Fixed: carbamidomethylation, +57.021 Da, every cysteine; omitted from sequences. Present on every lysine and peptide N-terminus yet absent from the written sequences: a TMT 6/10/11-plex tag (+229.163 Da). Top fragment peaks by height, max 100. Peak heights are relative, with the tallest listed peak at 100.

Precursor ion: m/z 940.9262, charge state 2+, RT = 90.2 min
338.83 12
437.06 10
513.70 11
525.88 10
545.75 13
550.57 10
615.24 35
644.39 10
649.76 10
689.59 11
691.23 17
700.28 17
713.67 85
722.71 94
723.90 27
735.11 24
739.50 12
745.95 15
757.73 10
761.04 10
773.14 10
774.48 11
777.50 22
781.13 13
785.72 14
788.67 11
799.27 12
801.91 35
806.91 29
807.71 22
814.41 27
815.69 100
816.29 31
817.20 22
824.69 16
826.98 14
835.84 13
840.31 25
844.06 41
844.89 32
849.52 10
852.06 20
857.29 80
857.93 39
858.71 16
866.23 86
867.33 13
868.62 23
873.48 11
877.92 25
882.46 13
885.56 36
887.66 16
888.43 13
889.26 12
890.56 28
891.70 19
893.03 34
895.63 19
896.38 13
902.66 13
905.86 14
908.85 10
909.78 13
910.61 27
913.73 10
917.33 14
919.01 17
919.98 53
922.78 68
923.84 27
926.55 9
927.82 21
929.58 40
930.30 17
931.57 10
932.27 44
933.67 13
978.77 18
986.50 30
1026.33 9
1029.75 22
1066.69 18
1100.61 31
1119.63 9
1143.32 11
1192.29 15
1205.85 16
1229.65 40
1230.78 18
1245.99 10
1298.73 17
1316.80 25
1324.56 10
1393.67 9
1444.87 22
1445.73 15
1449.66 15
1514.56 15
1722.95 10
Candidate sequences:
- HGFENATNESQWTM (prob. 99%)
Modified residues: only the fixed ones
Molecular formula: C78[13C]4H118N21[15N]O27S
Calculated mass: 1879.8362 Da
Share of listed intensity explained: 16%
Source protein: Uncharacterized protein (PAPYR_9220, A0ABQ8U8U3)
Residues: 68-81
Termini: one end was not made by the enzyme
Assigned peaks: {"437.06": "y3", "1514.56": "y13", "700.28": "b4", "814.41": "b5", "885.56": "b6", "986.50": "b7", "1100.61": "b8", "1229.65": "b9", "1316.80": "b10", "1444.87": "b11", "868.62": "b6-NH3", "1298.73": "b10-H2O", "932.27": "precursor-H2O^2+", "1230.78": "b9 iso1", "1445.73": "b11 iso1"}

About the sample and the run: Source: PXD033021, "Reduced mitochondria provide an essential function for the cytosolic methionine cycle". Biological source: Paratrimastix pyriformis. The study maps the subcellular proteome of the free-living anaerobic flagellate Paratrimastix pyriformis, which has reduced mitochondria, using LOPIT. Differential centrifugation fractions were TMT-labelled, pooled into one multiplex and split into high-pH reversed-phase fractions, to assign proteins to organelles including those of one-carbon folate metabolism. Sample details: material: cells; tmt channels: differential centrifugation subcellular fractions (LOPIT). Digestion enzyme: trypsin. Data were collected with CID fragmentation on Orbitrap Fusion. Fragment tolerance: 0.5 m/z.